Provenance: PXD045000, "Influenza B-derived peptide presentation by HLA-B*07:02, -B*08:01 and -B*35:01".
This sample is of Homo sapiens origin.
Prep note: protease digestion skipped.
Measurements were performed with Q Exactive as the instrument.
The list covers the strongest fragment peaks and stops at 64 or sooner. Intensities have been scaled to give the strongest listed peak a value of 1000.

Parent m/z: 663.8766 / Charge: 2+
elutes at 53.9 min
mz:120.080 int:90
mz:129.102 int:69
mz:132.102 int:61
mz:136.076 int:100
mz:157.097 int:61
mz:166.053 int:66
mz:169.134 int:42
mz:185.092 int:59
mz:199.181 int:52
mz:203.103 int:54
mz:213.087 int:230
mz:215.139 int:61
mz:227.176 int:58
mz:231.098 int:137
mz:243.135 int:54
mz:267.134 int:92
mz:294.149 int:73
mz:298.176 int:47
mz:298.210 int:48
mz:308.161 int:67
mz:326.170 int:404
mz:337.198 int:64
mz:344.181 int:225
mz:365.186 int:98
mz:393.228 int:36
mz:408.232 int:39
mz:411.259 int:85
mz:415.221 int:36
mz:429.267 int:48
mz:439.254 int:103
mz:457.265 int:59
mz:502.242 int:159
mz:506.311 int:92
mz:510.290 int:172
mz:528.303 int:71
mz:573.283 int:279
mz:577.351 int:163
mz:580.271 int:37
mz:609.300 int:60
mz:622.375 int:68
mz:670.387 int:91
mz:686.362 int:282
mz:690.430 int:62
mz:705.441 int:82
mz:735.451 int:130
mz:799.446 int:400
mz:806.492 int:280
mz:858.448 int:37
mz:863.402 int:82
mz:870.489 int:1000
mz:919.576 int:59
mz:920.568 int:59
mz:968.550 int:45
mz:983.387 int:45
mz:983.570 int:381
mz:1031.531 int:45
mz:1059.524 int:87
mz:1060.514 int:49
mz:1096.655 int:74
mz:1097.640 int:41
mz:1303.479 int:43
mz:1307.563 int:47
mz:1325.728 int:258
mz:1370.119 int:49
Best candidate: ETLIALLAHAKM[+15.9949] - very strong, 99%
Chemical formula: C59H103N15O17S
Theoretical neutral mass: 1325.7377 Da
Cleavages seen: 10 of 11
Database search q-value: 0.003
Protein match: Peptidyl-tRNA hydrolase 2, mitochondrial (PTRH2, Q9Y3E5)
Protein's organism: Homo sapiens
Residues whose order the peaks leave open: E1-T2
Labelled peaks:
y1 +M[+15.9949]	166.053
y2 +K	294.149
y3 +A	365.186
y4 +H	502.242
y5 +A	573.283
y6 +L	686.362
y7 +L	799.446
y8 +A	870.489
y9 +I	983.570
y10 +L	1096.655
b2 +ET	231.098
b3 +L	344.181
b4 +I	457.265
b5 +A	528.303
y7-64	735.451
y8-64	806.492
y9-64	919.576
b2-18	213.087
b3-18	326.170
b4-18	439.254
b5-18	510.290
a2	203.103
a4	429.267
int LI-28	199.181
int TL	215.139
int LI	227.176
int LIA	298.210
int HAK	337.198
int LAHA	393.228